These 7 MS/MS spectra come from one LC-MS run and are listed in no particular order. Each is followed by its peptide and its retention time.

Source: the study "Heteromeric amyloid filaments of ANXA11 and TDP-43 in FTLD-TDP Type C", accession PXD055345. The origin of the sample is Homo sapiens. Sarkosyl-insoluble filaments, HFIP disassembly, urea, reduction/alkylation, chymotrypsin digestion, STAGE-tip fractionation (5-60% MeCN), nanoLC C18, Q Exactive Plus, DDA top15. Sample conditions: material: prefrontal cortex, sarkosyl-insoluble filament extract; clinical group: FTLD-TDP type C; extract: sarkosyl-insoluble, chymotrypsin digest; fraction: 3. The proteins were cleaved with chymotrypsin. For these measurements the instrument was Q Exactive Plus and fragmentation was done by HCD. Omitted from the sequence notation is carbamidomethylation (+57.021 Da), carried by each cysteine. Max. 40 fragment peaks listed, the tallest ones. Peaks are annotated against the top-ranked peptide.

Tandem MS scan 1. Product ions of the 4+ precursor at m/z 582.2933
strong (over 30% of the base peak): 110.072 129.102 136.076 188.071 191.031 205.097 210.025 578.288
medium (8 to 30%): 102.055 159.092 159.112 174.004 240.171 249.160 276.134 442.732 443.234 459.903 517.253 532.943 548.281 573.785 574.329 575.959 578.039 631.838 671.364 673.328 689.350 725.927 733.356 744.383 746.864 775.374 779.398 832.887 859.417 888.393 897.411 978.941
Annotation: 205.097 y1 +W, 276.134 y2 +A, 574.329 y9^2, 631.838 y10^2 +D, 689.350 y11^2 +D, 459.903 y11^3, 746.864 y12^2 +D, 775.374 y13^2 +G, 517.253 y13^3, 832.887 y14^2 +D, 897.411 y15^2 +E, 978.941 y16^2 +Y, 733.356 y18^3 +KI, 129.102 b2^2 +KK, 240.171 b2-NH3, 578.039 precursor-NH3^4, 102.055 Imm-E, 136.076 Imm-Y, 159.092 Imm-W, 578.288 precursor-NH3^4 iso1
ID: KKIYEDGDDDMKRTINKAW (confident, 99%)
RT (min): 53.5

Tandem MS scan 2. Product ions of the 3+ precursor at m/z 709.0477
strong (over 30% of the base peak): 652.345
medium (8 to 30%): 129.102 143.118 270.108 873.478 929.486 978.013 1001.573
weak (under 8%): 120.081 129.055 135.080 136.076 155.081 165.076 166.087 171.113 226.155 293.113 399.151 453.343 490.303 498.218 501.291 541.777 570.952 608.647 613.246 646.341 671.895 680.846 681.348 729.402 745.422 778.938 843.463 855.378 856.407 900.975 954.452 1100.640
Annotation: 745.422 y7, 873.478 y9 +GA, 1001.573 y10 +K, 501.291 y10^2, 1100.640 y11 +V, 671.895 y13^2 +NK, 729.402 y14^2 +D, 778.938 y15^2 +V, 843.463 y16^2 +E, 900.975 y17^2 +D, 929.486 y18^2 +G, 978.013 y19^2 +P, 652.345 y19^3, 171.113 b2 +GL, 646.341 b13-H2O^2, 143.118 a2, 270.108 int PGD, 399.151 int PGDE, 498.218 int PGDEV, 613.246 int PGDEVD
ID: GLPGDEVDNKVKGAAGRTDLL (confident, 99%)
RT (min): 68.9

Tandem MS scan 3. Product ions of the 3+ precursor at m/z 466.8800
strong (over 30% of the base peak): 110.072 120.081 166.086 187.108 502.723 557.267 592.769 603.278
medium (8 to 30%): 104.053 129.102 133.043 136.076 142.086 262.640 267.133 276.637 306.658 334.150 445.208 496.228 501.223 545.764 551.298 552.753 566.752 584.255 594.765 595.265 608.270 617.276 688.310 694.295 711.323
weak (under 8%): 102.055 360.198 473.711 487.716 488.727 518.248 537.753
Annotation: 166.086 y1 +F, 267.133 y2 +T, 551.298 y4 +RQ, 711.323 y5 +C, 592.769 y9^2, 557.267 b5, 688.310 b6 +M, 502.723 b8^2 +CR, 566.752 b9^2 +Q, 617.276 b10^2 +T, 694.295 y5-NH3, 584.255 y9-NH3^2, 608.270 b10-H2O^2, 187.108 a2, 102.055 Imm-E, 104.053 Imm-M, 120.081 Imm-F, 133.043 Imm-C(cam)
ID: DVREGMCRQTF (confident, 99%)
RT (min): 39.5

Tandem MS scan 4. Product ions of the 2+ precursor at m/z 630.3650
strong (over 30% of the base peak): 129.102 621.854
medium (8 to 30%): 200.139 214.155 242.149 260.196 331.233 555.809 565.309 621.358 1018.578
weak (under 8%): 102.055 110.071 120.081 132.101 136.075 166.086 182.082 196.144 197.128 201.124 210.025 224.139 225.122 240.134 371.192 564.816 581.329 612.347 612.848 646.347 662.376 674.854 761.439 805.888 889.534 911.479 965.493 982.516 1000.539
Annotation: 132.101 y1 +L, 260.196 y2 +K, 331.233 y3 +A, 662.376 y6 +TTE, 761.439 y7 +V, 889.534 y8 +K, 1018.578 y9 +E, 242.149 b2 +QL, 371.192 b3 +E, 1000.539 b9, 564.816 b10^2 +K, 224.139 b2-H2O, 225.122 b2-NH3, 581.329 b5-NH3, 911.479 b8-H2O, 982.516 b9-H2O, 555.809 b10-H2O^2, 214.155 a2, 621.358 precursor-H2O^2, 621.854 precursor-NH3^2, 200.139 int AK, 201.124 int VT, 102.055 Imm-E
ID: QLEKVTTEAKL (confident, 99%)
RT (min): 41.4

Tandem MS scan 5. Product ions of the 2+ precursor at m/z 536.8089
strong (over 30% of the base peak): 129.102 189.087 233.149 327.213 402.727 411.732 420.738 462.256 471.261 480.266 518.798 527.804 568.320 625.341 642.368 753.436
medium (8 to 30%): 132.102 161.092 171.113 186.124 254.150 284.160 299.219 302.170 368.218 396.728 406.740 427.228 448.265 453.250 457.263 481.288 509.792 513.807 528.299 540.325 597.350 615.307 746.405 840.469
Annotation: 132.102 y1 +L, 233.149 y2 +T, 746.405 y8, 327.213 b3 +RGL, 481.288 b5 +PG, 568.320 b6 +S, 625.341 b7 +G, 753.436 b8 +K, 840.469 b9 +S, 420.738 b9^2, 471.261 b10^2 +T, 302.170 y3-H2O, 368.218 b8-H2O^2, 411.732 b9-H2O^2, 462.256 b10-H2O^2, 299.219 a3, 540.325 a6, 597.350 a7, 527.804 precursor-H2O^2, 528.299 precursor-NH3^2, 161.092 int ST-CO, 171.113 int GL, 186.124 int GK, 189.087 int ST, 427.228 int PGSGK
ID: RGLPGSGKSTL (confident, 99%)
RT (min): 27.1

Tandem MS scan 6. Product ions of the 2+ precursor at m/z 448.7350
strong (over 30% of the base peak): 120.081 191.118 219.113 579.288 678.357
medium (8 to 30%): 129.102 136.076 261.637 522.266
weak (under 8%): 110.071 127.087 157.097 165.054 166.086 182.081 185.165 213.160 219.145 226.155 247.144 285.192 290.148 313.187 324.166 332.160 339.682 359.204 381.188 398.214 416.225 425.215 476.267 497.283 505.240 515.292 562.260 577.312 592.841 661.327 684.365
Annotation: 182.081 y1 +Y, 425.215 y3 +SR, 522.266 y4 +P, 261.637 y4^2, 579.288 y5 +G, 290.148 y5^2, 678.357 y6 +V, 339.682 y6^2, 219.113 b2 +AF, 505.240 y4-NH3, 562.260 y5-NH3, 661.327 y6-NH3, 191.118 a2, 129.102 int VG-CO, 157.097 int VG, 247.144 int FV, 398.214 int GPSR, 120.081 Imm-F, 136.076 Imm-Y
ID: AFVGPSRY (confident, 99%)
RT (min): 41.8

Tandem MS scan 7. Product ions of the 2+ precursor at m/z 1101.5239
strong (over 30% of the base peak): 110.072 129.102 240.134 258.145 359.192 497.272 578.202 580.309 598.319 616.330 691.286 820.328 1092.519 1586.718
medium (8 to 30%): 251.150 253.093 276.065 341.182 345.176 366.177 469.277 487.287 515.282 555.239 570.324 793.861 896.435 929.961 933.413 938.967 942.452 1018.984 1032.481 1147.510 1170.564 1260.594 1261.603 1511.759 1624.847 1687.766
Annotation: 578.202 y4, 691.286 y5 +L, 820.328 y6 +E, 933.413 y7 +I, 1032.481 y8 +V, 1147.510 y9 +D, 1260.594 y10 +I, 1586.718 y13 +PND, 793.861 y13^2, 1687.766 y14 +T, 258.145 b2 +EK, 345.176 b3 +S, 515.282 b5 +GL, 616.330 b6 +T, 942.452 b9 +PND, 1170.564 b11 +ID, 1511.759 b14 +VIE, 1624.847 b15 +L, 938.967 b17^2 +HD, 1018.984 b18^2 +C, 240.134 b2-H2O, 497.272 b5-H2O, 598.319 b6-H2O, 929.961 b17-H2O^2, 487.287 a5, 1092.519 precursor-H2O^2, 251.150 int LH, 253.093 int HD, 276.065 int DC, 359.192 int SGLT, 366.177 int LHD, 555.239 int PNDID, 110.072 Imm-H, 1261.603 y10 iso1
ID: EKSGLTPNDIDVIELHDCF (confident, 99%)
RT (min): 93.1